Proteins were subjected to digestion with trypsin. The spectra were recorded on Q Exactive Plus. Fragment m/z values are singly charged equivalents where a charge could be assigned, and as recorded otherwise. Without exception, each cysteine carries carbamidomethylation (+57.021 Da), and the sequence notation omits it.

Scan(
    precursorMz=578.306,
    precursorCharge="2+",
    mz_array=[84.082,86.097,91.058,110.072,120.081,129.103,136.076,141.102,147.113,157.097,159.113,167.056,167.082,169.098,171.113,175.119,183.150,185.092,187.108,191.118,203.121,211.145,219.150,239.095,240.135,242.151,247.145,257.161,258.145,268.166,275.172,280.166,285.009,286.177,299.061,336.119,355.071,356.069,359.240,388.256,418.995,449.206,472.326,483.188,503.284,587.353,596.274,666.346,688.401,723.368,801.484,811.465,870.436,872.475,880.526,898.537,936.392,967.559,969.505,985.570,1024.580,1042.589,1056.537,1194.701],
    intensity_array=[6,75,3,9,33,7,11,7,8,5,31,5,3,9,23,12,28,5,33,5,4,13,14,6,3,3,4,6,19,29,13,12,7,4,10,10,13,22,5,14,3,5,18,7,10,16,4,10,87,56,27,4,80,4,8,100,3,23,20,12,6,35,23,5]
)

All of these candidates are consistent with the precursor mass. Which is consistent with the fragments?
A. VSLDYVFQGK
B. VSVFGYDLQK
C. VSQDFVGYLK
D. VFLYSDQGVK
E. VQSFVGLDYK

B, namely VSVFGYDLQK.

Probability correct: 99%
Annotation: 870.436: y7+, 86.097: imm L/I, 723.368: y6+, 187.108: b2+, 120.081: imm F, 159.113: a2+, 268.166: b3-H2O+, 1056.537: y9+, 969.505: y8+, 258.145: y2-NH3+, 219.150: VF-CO internal, 388.256: y3+, 275.172: y2+, 136.076: imm Y, 336.119: GYD internal, 666.346: y5+, 503.284: y4+, 169.098: b2-H2O+, 147.113: y1+, 129.103: y1-H2O+, 483.188: FGYD internal, 84.082: imm K-NH3, 257.161: y2-H2O+, 449.206: GYDL internal, 247.145: VF internal, 286.177: b3+, 242.151: LQ internal